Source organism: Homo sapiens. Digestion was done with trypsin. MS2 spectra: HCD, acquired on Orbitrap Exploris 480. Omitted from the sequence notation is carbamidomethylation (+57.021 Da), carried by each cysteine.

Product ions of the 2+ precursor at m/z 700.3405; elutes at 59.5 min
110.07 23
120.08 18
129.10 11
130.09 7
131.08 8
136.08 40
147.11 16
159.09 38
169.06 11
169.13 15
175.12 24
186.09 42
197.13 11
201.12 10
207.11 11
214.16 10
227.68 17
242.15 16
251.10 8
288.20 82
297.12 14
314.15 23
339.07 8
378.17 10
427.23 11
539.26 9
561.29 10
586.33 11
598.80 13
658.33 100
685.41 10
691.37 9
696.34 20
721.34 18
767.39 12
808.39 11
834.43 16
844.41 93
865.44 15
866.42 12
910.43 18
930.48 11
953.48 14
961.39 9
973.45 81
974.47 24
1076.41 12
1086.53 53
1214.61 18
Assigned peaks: 658.33 = y5, 844.41 = y6, 973.45 = y7, 1086.53 = y8, 186.09 = b2, 159.09 = Imm-W, 175.12 = y1, 314.15 = b3, 1214.61 = y9, 242.15 = int. QL, 297.12 = b3-NH3, 598.80 = y9-H2O(2+), 169.06 = b2-NH3, 427.23 = b4
Interpretation: GQQLEWPEAWR
Confidence: 99%
Mods: none; Formula: C64H90N18O18; Mass error: -1.1 ppm; Share of listed intensity explained: 50%; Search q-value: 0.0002; Protein match: Thymidine phosphorylase (TYMP, P19971); Termini: one end was not made by the enzyme